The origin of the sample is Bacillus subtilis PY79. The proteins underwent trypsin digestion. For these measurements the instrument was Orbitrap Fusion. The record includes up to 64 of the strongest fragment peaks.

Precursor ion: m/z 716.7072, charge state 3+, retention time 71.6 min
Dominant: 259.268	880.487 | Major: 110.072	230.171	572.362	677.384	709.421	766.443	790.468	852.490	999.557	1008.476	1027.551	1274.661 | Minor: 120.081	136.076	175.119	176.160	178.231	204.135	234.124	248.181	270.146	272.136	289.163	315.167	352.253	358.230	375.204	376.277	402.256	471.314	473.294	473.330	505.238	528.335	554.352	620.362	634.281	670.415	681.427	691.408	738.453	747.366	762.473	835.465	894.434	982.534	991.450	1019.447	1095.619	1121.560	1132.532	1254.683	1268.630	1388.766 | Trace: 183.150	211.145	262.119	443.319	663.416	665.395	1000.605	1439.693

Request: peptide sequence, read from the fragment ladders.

Given a precursor m/z of 716.7072 and a charge of 3+, the neutral mass equals 2147.100 Da.

We read the y series from the C-terminus, starting from water plus a proton (19.018):
y1 175.119: +156.101 = R
y2 289.163: +114.044 = N
y4 505.238: +216.075 = a gap that may be D + T, or E + S (this step gives no order)
y5 634.281: +129.043 = E
y6 747.366: +113.085 = L/I
y7 894.434: +147.068 = F
y8 1008.476: +114.042 = N
y9 1121.560: +113.084 = L/I
y10 1268.630: +147.070 = F
y12 1439.693: +171.063 = a gap that may be G + N (this step gives no order)
The whole peptide (MH+) lies 708.41 above the last y ion, matching residues not identified by this step

b ladder, read from the N-terminal end, beginning with a proton (1.007):
b1 358.230: +357.223 = Q with the terminal +229.16
b2 471.314: +113.084 = L/I
b3 572.362: +101.048 = T
b4 709.421: +137.059 = H
b5 766.443: +57.022 = G
b6 880.487: +114.044 = N
b7 1027.551: +147.064 = F
b9 1254.683: +227.132 = a gap that may be A + R, or L/I + N, or Q + V (this step gives no order)

Result: (tmt)-QLTHGNFLNFLE(216.075 Da)NR, incomplete where a mass is shown. Mass does not tell L from I, so L stands for either.

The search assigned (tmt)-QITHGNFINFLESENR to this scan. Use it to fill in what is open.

SE weighs 216.075, for the gap of 216.075.
Peptide mass: 2147.096 Da (calculated).

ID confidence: 99%
Matched peaks: 175.12 (y1), 289.16 (y2), 505.24 (y4), 634.28 (y5), 747.37 (y6), 894.43 (y7), 1008.48 (y8), 1121.56 (y9), 1268.63 (y10), 1439.69 (y12), 358.23 (b1), 471.31 (b2), 572.36 (b3), 709.42 (b4), 766.44 (b5), 880.49 (b6), 1027.55 (b7), 1254.68 (b9), 272.14 (y2-NH3), 991.45 (y8-NH3), 554.35 (b3-H2O), 691.41 (b4-H2O), 443.32 (a2), 681.43 (a4), 738.45 (a5), 852.49 (a6), 999.56 (a7), 234.12 (int. NF-CO), 262.12 (int. NF), 375.20 (int. NFI), 110.07 (imm H), 120.08 (imm F), 230.17 (tag ion)